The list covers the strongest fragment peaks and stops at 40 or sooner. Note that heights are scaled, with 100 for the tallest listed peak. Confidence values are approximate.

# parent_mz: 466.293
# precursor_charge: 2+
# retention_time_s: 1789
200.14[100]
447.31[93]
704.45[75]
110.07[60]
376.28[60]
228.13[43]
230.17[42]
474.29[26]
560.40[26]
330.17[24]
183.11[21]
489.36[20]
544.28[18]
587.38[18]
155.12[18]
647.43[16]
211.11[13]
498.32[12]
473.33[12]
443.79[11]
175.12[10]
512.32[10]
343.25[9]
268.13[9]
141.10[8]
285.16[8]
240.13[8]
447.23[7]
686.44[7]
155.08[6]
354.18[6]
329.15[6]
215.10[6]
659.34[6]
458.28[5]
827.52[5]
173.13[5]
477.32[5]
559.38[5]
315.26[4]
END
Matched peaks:
376.28,y1
447.31,y2
560.40,y3
647.43,y4
704.45,y5
228.13,b2
285.16,b3
686.44,y5-H2O
211.11,b2-NH3
268.13,b3-NH3
354.18,b4-H2O
200.14,a2
230.17,cleaved tag
Interpretation: NLGSIAK[TMT6plex] - very strong
Calculated mass: 930.5701 Da
Matched intensity: 59%
Bond coverage: 5 of 6
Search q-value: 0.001
Protein match: Ras GTPase-activating-like protein IQGAP1 (Iqgap1, Q9JKF1)
Location: 1224-1230
Neutral mass: 930.571 Da
Order not fixed by the main ion series: N1-L2

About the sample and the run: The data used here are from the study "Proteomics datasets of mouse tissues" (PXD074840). The biological source of the sample is Mus musculus. Sample details: strain: C57BL/6N; sex: male and female mixed in TMT set. Protein digestion was performed with trypsin. MS instrument: Orbitrap Exploris 240 | fragmentation: HCD.